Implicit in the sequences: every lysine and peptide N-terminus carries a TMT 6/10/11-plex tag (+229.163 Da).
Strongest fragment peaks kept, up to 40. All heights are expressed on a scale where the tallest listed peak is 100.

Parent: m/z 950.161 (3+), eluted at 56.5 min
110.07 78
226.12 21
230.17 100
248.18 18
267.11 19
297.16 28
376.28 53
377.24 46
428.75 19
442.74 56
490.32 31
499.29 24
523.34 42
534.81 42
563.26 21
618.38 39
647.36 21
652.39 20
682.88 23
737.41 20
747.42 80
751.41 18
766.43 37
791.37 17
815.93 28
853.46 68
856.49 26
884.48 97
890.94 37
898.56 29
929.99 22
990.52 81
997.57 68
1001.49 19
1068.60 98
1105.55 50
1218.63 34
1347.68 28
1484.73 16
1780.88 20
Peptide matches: {"FLQEHLAPQAHEIDHSNEFK": "near certain, 99%"}
Mods: only the fixed ones | Chemical formula: C123[13C]8H196N32[15N]2O37 | Backbone bonds with an ion: 18 of 19 | Protein: Isovaleryl-CoA dehydrogenase, mitochondrial (IVD, A0A5F5PP93) | Protein positions: 59-78 | Organism: Equus caballus
Fragment assignments: {"immonium H": 110.07, "internal-PQ": 226.12, "intact tag": 230.17, "internal-EH": 267.11, "internal-APQ": 297.16, "y(1)": 376.28, "b(1)": 377.24, "b(5)++": 442.74, "b(2)": 490.32, "b(6)++": 499.29, "y(2)": 523.34, "b(7)++": 534.81, "internal-PQAHE": 563.26, "b(3)": 618.38, "b(9)++": 647.36, "y(3)": 652.39, "b(10)++": 682.88, "b(4)": 747.42, "b(11)++": 751.41, "y(4)": 766.43, "b(12)++": 815.93, "y(5)": 853.46, "a(5)": 856.49, "b(5)": 884.48, "y(13)++": 890.94, "b(14)++": 929.99, "y(6)": 990.52, "b(6)": 997.57, "b(7)": 1068.60, "y(7)": 1105.55, "y(8)": 1218.63, "y(9)": 1347.68, "y(10)": 1484.73, "y(13)": 1780.88}

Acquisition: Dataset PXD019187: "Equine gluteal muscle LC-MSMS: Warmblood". The sample comes from Equus caballus. Conditions of this sample: strain: Warmblood; material: gluteus medius muscle; mixed groups: myofibrillar myopathy and control horses in one TMT10 set; extract: RIPA buffer protein extract, tryptic peptides. The digest was prepared with trypsin. Analysis was carried out on Q Exactive HF.